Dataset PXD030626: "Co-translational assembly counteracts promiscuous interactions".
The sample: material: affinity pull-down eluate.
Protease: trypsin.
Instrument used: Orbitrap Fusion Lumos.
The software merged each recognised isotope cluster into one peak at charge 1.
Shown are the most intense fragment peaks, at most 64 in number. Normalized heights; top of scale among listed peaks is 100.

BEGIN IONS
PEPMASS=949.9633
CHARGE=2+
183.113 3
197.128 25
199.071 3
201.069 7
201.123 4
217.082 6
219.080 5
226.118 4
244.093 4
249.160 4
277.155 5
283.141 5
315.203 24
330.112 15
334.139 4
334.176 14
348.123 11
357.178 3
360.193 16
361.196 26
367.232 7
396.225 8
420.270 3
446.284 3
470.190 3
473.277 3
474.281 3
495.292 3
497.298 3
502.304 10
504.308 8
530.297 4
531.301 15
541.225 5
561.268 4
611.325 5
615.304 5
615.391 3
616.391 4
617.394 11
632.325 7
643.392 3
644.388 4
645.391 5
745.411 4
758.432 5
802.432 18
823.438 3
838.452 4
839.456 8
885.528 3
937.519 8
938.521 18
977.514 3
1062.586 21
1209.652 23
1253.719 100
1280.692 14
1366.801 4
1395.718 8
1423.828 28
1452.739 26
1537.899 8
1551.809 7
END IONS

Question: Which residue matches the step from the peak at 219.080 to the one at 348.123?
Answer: Gap: 129.043 | Match: glutamate (E) | Residue mass: 129.043

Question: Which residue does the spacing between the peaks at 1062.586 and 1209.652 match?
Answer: The residue mass of phenylalanine (F) is 147.068, which matches the gap of 147.066.

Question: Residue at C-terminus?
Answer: Lysine (K).

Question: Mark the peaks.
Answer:
ion	m/z
y5	632.325
y6 +L	745.411
y7 +G	802.432
y9 +IF	1062.586
y10 +F	1209.652
y11 +A	1280.692
y12 +D	1395.718
y13 +G	1452.739
y14 +V	1551.809
b2 +MS	219.080
b3 +E	348.123
y5-NH3	615.304
b2-H2O	201.069
b3-H2O	330.112
int GDA	244.093
int DAF	334.139
int LQD	357.178

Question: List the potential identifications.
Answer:
- MSEVGDAFIFGLQDELK, 99%

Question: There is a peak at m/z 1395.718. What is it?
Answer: Peak m/z 1395.718 -> y12: the last 12 residues (DAFIFGLQDELK), charge 1+.

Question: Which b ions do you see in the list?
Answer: b2 and b3.